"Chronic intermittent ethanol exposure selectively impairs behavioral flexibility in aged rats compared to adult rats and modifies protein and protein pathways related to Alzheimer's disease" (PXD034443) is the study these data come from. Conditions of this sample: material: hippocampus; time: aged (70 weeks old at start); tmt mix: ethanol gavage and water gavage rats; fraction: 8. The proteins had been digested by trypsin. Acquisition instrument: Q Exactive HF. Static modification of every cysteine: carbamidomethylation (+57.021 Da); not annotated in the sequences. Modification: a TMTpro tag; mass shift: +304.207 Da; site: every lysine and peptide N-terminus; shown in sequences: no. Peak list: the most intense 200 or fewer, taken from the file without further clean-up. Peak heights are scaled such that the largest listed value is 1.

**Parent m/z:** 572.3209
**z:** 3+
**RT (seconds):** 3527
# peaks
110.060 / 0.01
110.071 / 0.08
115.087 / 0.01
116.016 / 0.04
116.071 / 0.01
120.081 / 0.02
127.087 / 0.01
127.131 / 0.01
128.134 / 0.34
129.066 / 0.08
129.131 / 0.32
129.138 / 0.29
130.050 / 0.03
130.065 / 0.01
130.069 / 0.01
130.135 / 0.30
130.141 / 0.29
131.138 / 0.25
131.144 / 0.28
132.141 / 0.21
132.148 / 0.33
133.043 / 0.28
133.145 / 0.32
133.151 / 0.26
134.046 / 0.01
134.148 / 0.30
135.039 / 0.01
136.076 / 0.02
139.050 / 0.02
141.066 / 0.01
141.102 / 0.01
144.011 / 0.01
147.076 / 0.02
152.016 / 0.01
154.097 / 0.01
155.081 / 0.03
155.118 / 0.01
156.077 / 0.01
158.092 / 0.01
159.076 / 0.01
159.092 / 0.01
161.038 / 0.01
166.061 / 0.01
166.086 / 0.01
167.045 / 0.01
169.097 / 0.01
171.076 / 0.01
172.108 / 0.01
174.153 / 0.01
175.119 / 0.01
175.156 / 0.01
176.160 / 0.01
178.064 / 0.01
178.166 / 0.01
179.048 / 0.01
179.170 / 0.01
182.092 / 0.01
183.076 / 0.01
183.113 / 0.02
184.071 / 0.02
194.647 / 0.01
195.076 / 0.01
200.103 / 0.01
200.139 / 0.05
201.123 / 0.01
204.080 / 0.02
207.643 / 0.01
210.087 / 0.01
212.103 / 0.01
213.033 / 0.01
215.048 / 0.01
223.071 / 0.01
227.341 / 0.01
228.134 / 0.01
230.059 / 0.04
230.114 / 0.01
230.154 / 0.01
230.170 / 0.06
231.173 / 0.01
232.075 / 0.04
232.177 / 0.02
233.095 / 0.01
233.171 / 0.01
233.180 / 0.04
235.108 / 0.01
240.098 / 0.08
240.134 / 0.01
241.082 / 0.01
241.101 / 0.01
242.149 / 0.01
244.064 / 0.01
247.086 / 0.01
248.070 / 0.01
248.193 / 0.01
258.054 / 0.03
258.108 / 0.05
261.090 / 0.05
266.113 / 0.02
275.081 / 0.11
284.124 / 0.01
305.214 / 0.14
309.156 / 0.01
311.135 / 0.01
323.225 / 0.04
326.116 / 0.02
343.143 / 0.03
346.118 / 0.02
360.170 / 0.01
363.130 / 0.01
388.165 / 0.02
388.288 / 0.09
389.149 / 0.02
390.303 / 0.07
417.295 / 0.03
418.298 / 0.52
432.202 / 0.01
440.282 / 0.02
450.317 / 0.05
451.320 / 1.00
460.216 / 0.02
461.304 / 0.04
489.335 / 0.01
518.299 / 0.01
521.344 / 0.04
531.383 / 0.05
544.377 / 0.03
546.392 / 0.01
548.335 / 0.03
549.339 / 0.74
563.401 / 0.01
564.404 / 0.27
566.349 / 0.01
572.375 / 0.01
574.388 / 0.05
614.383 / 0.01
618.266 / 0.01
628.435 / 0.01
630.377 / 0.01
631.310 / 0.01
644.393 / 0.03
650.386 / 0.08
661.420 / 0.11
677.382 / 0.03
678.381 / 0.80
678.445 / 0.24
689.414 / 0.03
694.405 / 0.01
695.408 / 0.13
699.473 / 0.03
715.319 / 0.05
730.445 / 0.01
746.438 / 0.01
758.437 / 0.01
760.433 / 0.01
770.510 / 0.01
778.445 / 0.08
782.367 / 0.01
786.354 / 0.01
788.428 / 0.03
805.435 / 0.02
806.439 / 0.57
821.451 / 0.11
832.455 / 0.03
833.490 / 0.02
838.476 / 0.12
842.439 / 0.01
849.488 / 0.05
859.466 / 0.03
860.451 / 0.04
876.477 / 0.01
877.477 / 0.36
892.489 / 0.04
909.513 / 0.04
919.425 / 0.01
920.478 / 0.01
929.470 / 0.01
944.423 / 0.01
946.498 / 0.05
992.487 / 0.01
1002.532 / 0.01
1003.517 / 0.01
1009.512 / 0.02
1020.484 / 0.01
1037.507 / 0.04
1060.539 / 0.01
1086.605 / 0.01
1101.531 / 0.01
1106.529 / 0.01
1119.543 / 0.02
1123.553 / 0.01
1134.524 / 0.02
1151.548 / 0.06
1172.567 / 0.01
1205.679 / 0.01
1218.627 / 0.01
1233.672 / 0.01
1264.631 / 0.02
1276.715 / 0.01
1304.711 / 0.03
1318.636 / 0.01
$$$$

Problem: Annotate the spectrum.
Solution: 451.320 y1 +K; 564.404 y2 +I; 678.445 y3 +N; 838.476 y4 +C; 909.513 y5 +A; 418.298 b1 +L; 549.339 b2 +M; 678.381 b3 +E; 806.439 b4 +Q; 877.477 b5 +A; 1037.507 b6 +C; 1151.548 b7 +N; 1264.631 b8 +I; 546.392 y2-H2O; 661.420 y3-NH3; 821.451 y4-NH3; 892.489 y5-NH3; 788.428 b4-H2O; 859.466 b5-H2O; 860.451 b5-NH3; 1020.484 b6-NH3; 1134.524 b7-NH3; 390.303 a1; 521.344 a2; 650.386 a3; 778.445 a4; 1009.512 a6; 1123.553 a7; 172.108 internal QA-CO; 200.103 internal QA; 200.139 internal NI-CO; 204.080 internal AC-CO; 228.134 internal NI; 230.114 internal EQ-CO; 232.075 internal AC; 233.095 internal ME-CO; 240.098 internal EQ-H2O; 247.086 internal CN-CO; 258.108 internal EQ; 261.090 internal ME; 275.081 internal CN; 346.118 internal ACN; 388.165 internal CNI; 389.149 internal MEQ; 133.043 Imm-C(cam); 305.214 whole tag; 127.131 tag reporter; 128.134 tag reporter; 129.131 tag reporter; 129.138 tag reporter; 130.135 tag reporter; 130.141 tag reporter; 131.138 tag reporter; 131.144 tag reporter; 132.141 tag reporter; 132.148 tag reporter; 133.145 tag reporter; 133.151 tag reporter; 134.148 tag reporter; 134.046 Imm-C(cam) isotope; 241.101 internal EQ-H2O isotope

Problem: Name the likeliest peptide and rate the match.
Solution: LMEQACNIK
Reliability: 99%

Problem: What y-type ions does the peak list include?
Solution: y1, y2, y3, y4 and y5.